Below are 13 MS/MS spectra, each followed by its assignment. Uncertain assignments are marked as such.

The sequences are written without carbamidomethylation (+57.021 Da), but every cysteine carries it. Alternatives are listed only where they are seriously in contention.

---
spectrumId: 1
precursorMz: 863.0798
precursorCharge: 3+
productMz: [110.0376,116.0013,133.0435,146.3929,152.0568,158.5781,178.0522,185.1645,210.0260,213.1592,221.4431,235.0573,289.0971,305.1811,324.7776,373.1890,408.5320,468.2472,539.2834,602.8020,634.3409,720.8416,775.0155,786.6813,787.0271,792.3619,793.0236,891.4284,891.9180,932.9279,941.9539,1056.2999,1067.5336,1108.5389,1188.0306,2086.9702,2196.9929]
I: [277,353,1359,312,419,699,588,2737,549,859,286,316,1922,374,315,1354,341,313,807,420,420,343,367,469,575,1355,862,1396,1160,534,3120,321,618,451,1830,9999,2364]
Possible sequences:
- VICQGFTGSQGTFHSEQAIAYGTK	highly likely
Calculated monoisotopic mass: 2586.2173 Da | Mass error: +0.1 ppm | Intensity explained: 77%
Peaks accounted for: y3 at 305.1811; y4 at 468.2472; y5 at 539.2834; y10 at 1067.5336; y11 2+ at 602.8020; y17 2+ at 891.4284; y18 2+ at 941.9539; y20 at 2086.9702; y22 2+ at 1188.0306; y22 3+ at 792.3619; b2 at 213.1592; b3 at 373.1890; b17 2+ at 932.9279; y21-H2O at 2196.9929; a2 at 185.1645; internal CQ at 289.0971; imm C(cam) at 133.0435

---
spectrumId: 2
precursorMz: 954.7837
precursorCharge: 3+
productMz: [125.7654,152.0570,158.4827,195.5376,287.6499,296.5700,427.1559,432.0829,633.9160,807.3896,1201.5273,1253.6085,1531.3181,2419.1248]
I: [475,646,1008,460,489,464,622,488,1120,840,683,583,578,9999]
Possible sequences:
- GNNASPAGSGNTKNNGASGADINNYAGQIK	about even
Peaks accounted for: y25 at 2419.1248; y26 2+ at 1253.6085; b5-NH3 at 427.1559

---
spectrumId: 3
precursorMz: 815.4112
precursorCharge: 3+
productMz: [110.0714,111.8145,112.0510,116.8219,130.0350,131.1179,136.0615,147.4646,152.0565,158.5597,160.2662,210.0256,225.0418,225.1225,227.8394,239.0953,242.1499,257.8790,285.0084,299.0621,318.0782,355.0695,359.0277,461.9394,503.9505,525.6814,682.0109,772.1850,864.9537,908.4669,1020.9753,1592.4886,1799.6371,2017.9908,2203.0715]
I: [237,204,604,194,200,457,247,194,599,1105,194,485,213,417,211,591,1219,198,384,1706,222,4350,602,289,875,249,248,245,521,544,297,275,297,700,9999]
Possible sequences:
- IQGQSDSPLTAKGEQQAMQVATR	about even
Peaks accounted for: y16 2+ at 864.9537; y17 2+ at 908.4669; y19 at 2017.9908; y21 at 2203.0715; b2 at 242.1499; b2-NH3 at 225.1225

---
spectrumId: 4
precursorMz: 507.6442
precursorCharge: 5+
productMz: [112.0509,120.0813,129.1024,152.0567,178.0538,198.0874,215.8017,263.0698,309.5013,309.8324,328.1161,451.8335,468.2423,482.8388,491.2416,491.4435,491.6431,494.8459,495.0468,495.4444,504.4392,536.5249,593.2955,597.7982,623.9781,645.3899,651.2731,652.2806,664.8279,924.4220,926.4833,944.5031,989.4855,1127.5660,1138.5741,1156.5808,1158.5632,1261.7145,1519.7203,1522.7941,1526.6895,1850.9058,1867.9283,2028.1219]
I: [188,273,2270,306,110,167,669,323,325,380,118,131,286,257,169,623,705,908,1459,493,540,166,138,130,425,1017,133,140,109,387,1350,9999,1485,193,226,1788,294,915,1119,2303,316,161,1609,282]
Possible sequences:
- M[Oxidation]DEFKPEDELKPDPSDRRTGR	highly likely
Calculated monoisotopic mass: 2533.1867 Da | Mass error: -0.8 ppm | Intensity explained: 57%
Peaks accounted for: y5 at 645.3899; y5 3+ at 215.8017; y8 at 944.5031; y10 at 1156.5808; y16 at 1867.9283; b2 at 263.0698; y8-H2O at 926.4833; y10-H2O at 1138.5741; y16-NH3 at 1850.9058; y19-H2O 2+ at 1127.5660; b3-CH4SO at 328.1161; p-CH4SO 5+ at 494.8459; imm F at 120.0813; p-CH4SO 5+ M+1 at 495.0468

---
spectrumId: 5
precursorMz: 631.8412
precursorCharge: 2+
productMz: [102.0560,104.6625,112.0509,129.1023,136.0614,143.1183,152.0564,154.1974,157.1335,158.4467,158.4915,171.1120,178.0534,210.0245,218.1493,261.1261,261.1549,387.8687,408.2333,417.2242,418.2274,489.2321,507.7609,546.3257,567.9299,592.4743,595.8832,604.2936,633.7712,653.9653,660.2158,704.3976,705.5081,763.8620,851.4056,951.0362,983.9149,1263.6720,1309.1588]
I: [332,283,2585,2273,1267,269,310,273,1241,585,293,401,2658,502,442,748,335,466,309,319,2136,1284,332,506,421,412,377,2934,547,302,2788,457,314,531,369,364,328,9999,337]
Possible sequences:
- AVM[Oxidation]LQASTALNK	highly likely
Calculated monoisotopic mass: 1261.6700 Da | Mass error: -1.7 ppm | Intensity explained: 10%
Peaks accounted for: y2 at 261.1549; y5 at 546.3257; y7 at 704.3976; b2 at 171.1120; y1-H2O at 129.1023; a2 at 143.1183

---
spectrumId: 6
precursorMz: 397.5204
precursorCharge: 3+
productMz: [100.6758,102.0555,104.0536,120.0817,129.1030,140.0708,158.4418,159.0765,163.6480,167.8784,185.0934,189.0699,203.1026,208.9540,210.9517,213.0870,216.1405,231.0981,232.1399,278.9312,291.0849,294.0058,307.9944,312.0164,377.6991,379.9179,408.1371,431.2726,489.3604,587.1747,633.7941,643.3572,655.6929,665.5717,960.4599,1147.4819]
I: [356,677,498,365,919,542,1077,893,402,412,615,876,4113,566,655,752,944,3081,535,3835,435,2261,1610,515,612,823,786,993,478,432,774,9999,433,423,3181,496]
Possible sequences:
- TEMGEPDAKGR	highly likely
Calculated monoisotopic mass: 1189.5397 Da | Mass error: -0.3 ppm | Intensity explained: 57%
Peaks accounted for: y2 at 232.1399; y4 at 431.2726; y4 2+ at 216.1405; y6 at 643.3572; y9 at 960.4599; b2 at 231.0981; y7-H2O 2+ at 377.6991; b2-H2O at 213.0870; a2 at 203.1026; internal MG at 189.0699; imm E at 102.0555; imm M at 104.0536

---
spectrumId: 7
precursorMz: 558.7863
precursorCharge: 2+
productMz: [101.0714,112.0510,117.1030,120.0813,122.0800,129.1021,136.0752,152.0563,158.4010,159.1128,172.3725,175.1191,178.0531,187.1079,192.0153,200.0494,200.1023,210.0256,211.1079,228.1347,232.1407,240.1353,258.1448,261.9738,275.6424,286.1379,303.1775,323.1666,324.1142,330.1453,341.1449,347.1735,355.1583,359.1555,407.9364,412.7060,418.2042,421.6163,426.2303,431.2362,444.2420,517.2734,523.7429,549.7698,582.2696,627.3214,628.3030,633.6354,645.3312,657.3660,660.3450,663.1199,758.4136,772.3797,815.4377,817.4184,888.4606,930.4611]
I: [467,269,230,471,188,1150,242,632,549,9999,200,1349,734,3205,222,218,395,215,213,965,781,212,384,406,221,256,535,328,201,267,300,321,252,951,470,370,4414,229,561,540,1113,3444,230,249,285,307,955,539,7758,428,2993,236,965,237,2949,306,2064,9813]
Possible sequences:
- SVDGIQVGEGR	almost certain
Calculated monoisotopic mass: 1115.5571 Da | Mass error: +0.8 ppm | Intensity explained: 72%
Peaks accounted for: y1 at 175.1191; y2 at 232.1407; y4 at 418.2042; y5 at 517.2734; y6 at 645.3312; y6 2+ at 323.1666; y7 at 758.4136; y8 at 815.4377; y9 at 930.4611; b2 at 187.1079; b4 at 359.1555; y6-H2O at 627.3214; y6-NH3 at 628.3030; b4-H2O at 341.1449; a2 at 159.1128; internal QV at 228.1347; internal DGI at 286.1379; imm Q at 101.0714

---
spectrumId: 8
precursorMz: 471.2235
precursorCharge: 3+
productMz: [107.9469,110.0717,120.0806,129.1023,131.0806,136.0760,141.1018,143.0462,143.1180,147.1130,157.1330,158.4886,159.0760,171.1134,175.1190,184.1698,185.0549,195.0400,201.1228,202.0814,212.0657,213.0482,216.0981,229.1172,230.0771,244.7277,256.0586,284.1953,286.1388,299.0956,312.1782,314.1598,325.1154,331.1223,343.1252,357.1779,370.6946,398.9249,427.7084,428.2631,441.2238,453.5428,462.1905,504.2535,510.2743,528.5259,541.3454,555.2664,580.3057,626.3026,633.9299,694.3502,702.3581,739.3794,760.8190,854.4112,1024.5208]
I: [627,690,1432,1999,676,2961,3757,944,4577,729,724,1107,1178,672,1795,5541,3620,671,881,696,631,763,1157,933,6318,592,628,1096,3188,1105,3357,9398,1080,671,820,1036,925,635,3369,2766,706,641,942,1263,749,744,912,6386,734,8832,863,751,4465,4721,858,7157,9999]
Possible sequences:
- DNSAGLDLANEHR	almost certain
Calculated monoisotopic mass: 1410.6488 Da | Mass error: -0.1 ppm | Intensity explained: 57%
Peaks accounted for: y1 at 175.1190; y2 at 312.1782; y3 at 441.2238; y4 at 555.2664; y5 at 626.3026; y6 at 739.3794; y7 at 854.4112; y7 2+ at 427.7084; y9 at 1024.5208; b2 at 230.0771; y9-NH3 2+ at 504.2535; b2-H2O at 212.0657; b2-NH3 at 213.0482; b3-H2O at 299.0956; a2 at 202.0814; internal SA-CO at 131.0806; internal GL-CO at 143.1180; internal SA at 159.0760; internal GL at 171.1134; internal LD-CO at 201.1228; internal SAG at 216.0981; internal LD at 229.1172; internal GLD at 286.1388; internal AGLD at 357.1779; imm H at 110.0717

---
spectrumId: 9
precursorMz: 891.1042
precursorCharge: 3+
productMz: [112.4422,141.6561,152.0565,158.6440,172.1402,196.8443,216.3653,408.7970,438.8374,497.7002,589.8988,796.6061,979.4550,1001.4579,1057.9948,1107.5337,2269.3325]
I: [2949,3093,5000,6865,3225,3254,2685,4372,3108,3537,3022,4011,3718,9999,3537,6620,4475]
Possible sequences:
- DGSVVVLGYTDRIGSDAYNQGLSER	about even
Peaks accounted for: y18 2+ at 1001.4579; y19 2+ at 1057.9948; y20 2+ at 1107.5337

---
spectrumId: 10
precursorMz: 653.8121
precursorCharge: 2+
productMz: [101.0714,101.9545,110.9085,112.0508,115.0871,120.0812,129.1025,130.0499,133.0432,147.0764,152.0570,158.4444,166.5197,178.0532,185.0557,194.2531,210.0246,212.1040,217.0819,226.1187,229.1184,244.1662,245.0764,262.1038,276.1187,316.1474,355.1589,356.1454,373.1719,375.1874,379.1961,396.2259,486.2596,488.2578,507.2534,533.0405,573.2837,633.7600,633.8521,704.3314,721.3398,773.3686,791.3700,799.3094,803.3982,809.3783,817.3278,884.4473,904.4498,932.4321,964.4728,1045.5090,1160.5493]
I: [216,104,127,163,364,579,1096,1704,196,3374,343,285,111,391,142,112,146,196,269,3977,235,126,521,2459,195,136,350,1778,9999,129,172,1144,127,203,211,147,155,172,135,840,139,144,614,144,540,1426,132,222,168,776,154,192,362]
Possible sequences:
- TDVKEMVELDQ	almost certain
Calculated monoisotopic mass: 1305.6122 Da | Mass error: -2.0 ppm | Intensity explained: 31%
Peaks accounted for: y1 at 147.0764; y2 at 262.1038; y3 at 375.1874; b2 at 217.0819; b3 at 316.1474; b5 at 573.2837; b6 at 704.3314; b7 at 803.3982; b8 at 932.4321; b10 at 1160.5493; y1-NH3 at 130.0499; y2-NH3 at 245.0764; a8 at 904.4498; imm Q at 101.0714

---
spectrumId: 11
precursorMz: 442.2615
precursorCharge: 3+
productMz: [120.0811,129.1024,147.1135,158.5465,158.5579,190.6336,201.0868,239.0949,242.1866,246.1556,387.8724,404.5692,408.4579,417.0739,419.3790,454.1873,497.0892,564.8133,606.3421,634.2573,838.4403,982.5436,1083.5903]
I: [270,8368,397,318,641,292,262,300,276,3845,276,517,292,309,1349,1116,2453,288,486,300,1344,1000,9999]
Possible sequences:
- LKTGTPPRIDAR	highly likely
Calculated monoisotopic mass: 1323.7623 Da | Mass error: +0.3 ppm | Intensity explained: 46%
Peaks accounted for: y2 at 246.1556; y9 at 982.5436; y10 at 1083.5903; y11 2+ at 606.3421; y11 3+ at 404.5692; b2 at 242.1866

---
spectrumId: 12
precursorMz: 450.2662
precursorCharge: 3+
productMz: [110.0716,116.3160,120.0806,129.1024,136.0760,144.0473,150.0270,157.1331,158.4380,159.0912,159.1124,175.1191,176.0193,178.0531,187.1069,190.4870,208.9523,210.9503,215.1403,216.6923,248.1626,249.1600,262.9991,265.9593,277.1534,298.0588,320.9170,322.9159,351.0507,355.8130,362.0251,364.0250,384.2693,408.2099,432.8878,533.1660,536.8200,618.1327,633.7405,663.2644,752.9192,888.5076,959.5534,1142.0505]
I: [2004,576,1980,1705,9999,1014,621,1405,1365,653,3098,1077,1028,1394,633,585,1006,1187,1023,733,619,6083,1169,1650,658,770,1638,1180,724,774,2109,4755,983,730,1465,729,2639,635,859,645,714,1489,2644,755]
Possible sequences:
- YLLANDVAKLTK	highly likely
Calculated monoisotopic mass: 1347.7762 Da | Mass error: +0.4 ppm | Intensity explained: 37%
Peaks accounted for: y2 at 248.1626; y8 at 888.5076; y9 at 959.5534; y10 2+ at 536.8200; b2 at 277.1534; y1-H2O at 129.1024; a2 at 249.1600; imm Y at 136.0760

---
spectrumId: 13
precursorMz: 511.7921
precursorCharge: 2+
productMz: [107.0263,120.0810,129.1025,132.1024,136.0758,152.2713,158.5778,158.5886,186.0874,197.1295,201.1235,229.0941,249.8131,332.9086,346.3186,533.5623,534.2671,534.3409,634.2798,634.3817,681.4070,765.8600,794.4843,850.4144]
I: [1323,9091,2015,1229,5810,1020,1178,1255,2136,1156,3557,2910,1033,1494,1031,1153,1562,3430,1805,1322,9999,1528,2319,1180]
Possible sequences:
- NNLFFVIR	highly likely
Calculated monoisotopic mass: 1021.5709 Da | Mass error: -1.2 ppm | Intensity explained: 46%
Peaks accounted for: y4 at 534.3409; y5 at 681.4070; y6 at 794.4843; b2 at 229.0941; imm F at 120.0810

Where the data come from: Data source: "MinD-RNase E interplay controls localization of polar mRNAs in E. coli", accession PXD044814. Biological source: Escherichia coli. Minicells purified and lysed; anti-GFP pull-down of MS2-GFP-bound mRNA-protein complexes; on-bead trypsin digestion, C18 stage tips; nano-UPLC (Easy-nLC1000) 240-min gradient on Q Exactive Plus, HCD; MaxQuant/Perseus analysis. The digest was prepared with trypsin. Data acquired on Q Exactive Plus. Where isotope peaks gave a fragment's charge, it was converted to its singly charged m/z.